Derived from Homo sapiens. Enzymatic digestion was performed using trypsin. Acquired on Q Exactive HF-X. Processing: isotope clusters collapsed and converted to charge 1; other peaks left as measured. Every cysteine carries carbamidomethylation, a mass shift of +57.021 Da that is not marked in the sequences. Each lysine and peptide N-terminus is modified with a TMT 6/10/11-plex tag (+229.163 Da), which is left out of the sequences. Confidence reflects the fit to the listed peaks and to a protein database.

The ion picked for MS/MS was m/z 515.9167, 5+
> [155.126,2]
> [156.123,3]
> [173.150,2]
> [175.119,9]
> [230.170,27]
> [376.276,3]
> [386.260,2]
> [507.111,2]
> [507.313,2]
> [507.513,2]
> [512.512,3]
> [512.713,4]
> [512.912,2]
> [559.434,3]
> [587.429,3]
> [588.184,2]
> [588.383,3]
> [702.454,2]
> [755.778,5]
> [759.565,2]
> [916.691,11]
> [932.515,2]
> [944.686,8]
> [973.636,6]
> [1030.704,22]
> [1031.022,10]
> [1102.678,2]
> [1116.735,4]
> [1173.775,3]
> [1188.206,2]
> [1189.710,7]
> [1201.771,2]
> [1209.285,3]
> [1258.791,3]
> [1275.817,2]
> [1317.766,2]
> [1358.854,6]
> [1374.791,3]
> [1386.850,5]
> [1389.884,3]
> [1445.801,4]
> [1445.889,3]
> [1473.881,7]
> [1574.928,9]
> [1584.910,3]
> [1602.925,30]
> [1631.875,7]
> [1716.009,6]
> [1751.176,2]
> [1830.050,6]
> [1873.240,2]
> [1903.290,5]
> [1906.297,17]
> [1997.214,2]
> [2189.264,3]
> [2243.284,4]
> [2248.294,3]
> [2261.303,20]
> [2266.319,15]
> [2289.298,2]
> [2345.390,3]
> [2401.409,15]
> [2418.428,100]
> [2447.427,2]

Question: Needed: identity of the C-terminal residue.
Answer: Arginine, written R.

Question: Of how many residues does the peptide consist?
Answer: 14 residues.

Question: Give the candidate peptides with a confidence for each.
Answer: KKPCGQSEINTLKR - 99%

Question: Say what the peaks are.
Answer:
* 175.119 = y(1)
* 973.636 = y(6)
* 1102.678 = y(7)
* 1189.710 = y(8)
* 1317.766 = y(9)
* 1374.791 = y(10)
* 1631.875 = y(12)
* 587.429 = b(1)
* 944.686 = b(2)
* 1201.771 = b(4)
* 1258.791 = b(5)
* 1386.850 = b(6)
* 1473.881 = b(7)
* 1602.925 = b(8)
* 1716.009 = b(9)
* 1830.050 = b(10)
* 1584.910 = b(8)-18
* 559.434 = a(1)
* 916.691 = a(2)
* 1173.775 = a(4)
* 1358.854 = a(6)
* 1445.889 = a(7)
* 1574.928 = a(8)
* 512.512 = precursor-17^5
* 230.170 = cleaved tag
* 512.713 = precursor-17^5 isotope
* 512.912 = precursor-17^5 2nd isotope

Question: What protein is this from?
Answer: Proline-serine-threonine phosphatase-interacting protein 2 (PSTPIP2, Q9H939), residues 62 to 75.